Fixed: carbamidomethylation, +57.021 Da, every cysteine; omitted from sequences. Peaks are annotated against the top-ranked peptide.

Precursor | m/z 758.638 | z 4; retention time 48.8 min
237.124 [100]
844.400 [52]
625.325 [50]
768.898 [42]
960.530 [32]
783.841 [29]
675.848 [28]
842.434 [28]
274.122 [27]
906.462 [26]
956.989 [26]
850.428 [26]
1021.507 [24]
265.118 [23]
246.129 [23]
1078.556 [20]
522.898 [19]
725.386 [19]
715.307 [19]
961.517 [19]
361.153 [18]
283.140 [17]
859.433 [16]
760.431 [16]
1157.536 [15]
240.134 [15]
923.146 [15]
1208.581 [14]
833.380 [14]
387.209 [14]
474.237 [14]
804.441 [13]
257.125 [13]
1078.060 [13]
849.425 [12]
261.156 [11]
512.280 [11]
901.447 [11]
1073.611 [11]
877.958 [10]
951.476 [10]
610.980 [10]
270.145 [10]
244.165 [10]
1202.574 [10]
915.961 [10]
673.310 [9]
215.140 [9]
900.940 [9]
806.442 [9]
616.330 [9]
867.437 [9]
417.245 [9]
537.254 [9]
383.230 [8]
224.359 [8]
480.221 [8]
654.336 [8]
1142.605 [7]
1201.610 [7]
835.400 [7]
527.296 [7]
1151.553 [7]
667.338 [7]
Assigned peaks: a2 237.124, int GQA 257.125, b2 265.118, y9++ 512.280, y11++ 625.325, y12-NH3++ 667.338, y12++ 675.848, y13++ 725.386, y14++ 768.898, y15++ 842.434, b8-H2O 859.433, y16++ 877.958, y17++ 906.462, y26+++ 923.146, y18++ 956.989, y19++ 1021.507, y20++ 1078.060, y20++ M+1 1078.556
Ranking:
1. TYGQAVEKLETGAFSVTPELAQHGRGER 90%
Modifications: none | Monoisotopic mass: 3030.5159 Da | Cleavages seen: 12 of 27 | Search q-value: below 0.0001

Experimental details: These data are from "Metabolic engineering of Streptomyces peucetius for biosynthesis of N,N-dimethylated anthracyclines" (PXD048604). Sample organism: Streptomyces peucetius subsp. caesius. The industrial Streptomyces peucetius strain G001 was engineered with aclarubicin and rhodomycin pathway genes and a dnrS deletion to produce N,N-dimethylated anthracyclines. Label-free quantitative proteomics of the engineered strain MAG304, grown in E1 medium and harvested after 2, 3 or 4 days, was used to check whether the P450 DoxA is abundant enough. Digestion: trypsin. Note that the data were acquired on Q Exactive HF with HCD fragmentation.